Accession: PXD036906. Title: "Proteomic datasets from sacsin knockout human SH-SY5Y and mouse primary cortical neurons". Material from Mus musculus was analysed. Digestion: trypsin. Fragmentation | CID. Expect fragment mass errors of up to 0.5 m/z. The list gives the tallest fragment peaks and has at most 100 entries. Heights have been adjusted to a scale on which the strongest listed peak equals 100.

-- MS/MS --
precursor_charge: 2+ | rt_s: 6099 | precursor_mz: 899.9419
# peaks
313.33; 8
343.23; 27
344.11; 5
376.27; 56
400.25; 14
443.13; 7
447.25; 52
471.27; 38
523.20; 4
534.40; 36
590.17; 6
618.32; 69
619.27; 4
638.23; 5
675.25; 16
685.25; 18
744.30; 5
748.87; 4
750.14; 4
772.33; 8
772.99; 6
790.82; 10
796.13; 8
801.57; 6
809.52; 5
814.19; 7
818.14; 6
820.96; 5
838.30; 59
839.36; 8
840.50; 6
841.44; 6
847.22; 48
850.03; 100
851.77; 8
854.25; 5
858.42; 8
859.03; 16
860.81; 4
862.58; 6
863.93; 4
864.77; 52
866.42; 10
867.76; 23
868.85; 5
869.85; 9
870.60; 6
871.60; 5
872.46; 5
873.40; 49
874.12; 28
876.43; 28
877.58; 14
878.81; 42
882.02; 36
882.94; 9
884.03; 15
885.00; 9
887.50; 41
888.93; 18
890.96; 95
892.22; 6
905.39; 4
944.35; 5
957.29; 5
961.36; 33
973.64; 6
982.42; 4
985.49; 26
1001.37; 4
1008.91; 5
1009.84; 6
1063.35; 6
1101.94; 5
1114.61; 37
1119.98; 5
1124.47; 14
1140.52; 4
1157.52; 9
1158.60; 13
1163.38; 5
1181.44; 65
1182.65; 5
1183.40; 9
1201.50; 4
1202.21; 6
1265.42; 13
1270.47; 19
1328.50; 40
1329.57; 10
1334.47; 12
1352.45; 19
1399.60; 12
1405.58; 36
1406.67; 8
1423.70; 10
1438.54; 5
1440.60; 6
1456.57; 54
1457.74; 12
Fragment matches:
- y1 +K[TMT6plex], 376.27
- y2 +A, 447.25
- y3 +S, 534.40
- y4 +C[Trioxidation], 685.25
- y5 +E, 814.19
- y6 +M[Oxidation], 961.36
- y7 +Y, 1124.47
- y8 +G, 1181.44
- y9 +F, 1328.50
- y10 +A, 1399.60
- y11 +G, 1456.57
- b1 +[TMT6plex]-I, 343.23
- b2 +G, 400.25
- b3 +A, 471.27
- b4 +F, 618.32
- b5 +G, 675.25
- b6 +Y, 838.30
- b7 +M[Oxidation], 985.49
- b8 +E, 1114.61
- b9 +C[Trioxidation], 1265.42
- b10 +S, 1352.45
- b11 +A, 1423.70
- y6-NH3, 944.35
- y8-H2O, 1163.38
- y11-H2O, 1438.54
- b10-H2O, 1334.47
- b11-H2O, 1405.58
- p-H2O²⁺, 890.96
- b4 M+1, 619.27
- b6 M+1, 839.36
- y9 M+1, 1329.57
- b11-H2O M+1, 1406.67
- y11 M+1, 1457.74
Putative peptide: [TMT6plex]-IGAFGYM[Oxidation]EC[Trioxidation]SAK[TMT6plex]
Confidence in the match: 0.90
Modified residues: a TMT 6/10/11-plex tag on the N-terminus, oxidation on M7, trioxidation on C9 and a TMT 6/10/11-plex tag on K12
Elemental formula: C72[13C]8H125N15[15N]2O25S2
Precursor mass error: +0.5 ppm
Backbone bonds with an ion: 11 of 11
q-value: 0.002
Organism: Mus musculus